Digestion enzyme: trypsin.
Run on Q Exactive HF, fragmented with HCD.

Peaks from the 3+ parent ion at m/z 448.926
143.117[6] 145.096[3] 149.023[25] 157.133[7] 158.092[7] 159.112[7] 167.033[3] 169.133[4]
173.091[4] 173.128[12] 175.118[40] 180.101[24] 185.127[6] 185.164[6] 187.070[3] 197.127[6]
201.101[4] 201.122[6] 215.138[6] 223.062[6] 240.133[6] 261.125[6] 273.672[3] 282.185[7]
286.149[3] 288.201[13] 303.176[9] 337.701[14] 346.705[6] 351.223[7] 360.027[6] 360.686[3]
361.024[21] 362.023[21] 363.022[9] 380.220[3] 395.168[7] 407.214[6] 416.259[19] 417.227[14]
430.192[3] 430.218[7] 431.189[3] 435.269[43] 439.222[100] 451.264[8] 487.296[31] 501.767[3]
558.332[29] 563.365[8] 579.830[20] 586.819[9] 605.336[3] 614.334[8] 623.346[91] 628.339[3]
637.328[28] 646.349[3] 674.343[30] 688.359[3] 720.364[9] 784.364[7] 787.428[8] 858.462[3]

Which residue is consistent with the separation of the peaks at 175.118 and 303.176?
The distance between the peaks is 128.058, which fits the residue mass of glutamine (Q), 128.059.

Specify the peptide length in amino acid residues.
It contains 12 residues.

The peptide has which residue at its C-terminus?
That is arginine (R).

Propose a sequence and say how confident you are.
{"VSTRTQ[+0.9840]IAALQR": "strong, 95%"}

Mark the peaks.
623.346 is y11(2+) | 175.118 is y1 | 487.296 is y4 | 674.343 is b6 | 558.332 is y5 | 579.830 is y10(2+) | 416.259 is y3 | 303.176 is y2 | 614.334 is y11-H2O(2+) | 787.428 is b7 | 159.112 is a2 | 158.092 is y1-NH3 | 858.462 is b8 | 646.349 is a6 | 286.149 is y2-NH3

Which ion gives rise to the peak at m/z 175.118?
m/z 175.118 = y1; the last residue (R), charge 1+.

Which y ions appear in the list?
y1, y2, y3, y4, y5, y10 and y11.

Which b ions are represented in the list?
b6, b7 and b8.